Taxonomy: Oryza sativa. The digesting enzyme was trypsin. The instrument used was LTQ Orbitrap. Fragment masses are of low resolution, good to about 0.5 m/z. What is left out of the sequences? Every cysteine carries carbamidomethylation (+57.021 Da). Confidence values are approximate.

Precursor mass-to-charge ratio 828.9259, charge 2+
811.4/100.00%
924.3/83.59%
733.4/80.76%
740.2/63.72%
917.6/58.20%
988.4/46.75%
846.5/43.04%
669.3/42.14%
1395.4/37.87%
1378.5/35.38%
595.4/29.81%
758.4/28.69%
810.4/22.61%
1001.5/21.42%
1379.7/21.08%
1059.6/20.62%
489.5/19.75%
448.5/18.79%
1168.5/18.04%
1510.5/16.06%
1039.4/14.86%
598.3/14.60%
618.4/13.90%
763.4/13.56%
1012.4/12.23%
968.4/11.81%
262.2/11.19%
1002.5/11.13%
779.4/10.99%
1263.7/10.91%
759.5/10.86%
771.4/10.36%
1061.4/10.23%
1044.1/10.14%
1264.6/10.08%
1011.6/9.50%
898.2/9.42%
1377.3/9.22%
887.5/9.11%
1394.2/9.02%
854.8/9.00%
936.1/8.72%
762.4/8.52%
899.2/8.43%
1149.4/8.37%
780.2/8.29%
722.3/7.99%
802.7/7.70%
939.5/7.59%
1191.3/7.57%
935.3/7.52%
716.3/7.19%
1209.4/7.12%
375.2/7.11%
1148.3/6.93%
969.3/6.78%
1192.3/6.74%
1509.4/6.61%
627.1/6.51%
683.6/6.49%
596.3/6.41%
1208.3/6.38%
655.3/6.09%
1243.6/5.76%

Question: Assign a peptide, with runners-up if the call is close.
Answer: AAAAEALAAALDENLDK
Posterior probability: 99%
Runners-up: none found

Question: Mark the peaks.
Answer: {"y2": 262.2, "y3": 375.2, "y4": 489.5, "b7": 598.3, "y5": 618.4, "b8": 669.3, "y6-NH3": 716.3, "y6": 733.4, "b9": 740.2, "b10": 811.4, "y7": 846.5, "y8": 917.6, "b11": 924.3, "y9": 988.4, "b12": 1039.4, "y10": 1059.6, "b13": 1168.5, "y12": 1243.6, "b15": 1395.4, "b16": 1510.5}

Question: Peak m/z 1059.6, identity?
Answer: The ion y10 accounts for m/z 1059.6: the last 10 residues (AAALDENLDK), charge 1+.

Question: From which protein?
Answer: HEAT repeat, putative (Q53K35), residues 1108 to 1124 (other genes whose proteins hold it: 2).

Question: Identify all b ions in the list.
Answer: b7, b8, b9, b10, b11, b12, b13, b15 and b16.

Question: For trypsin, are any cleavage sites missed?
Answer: None.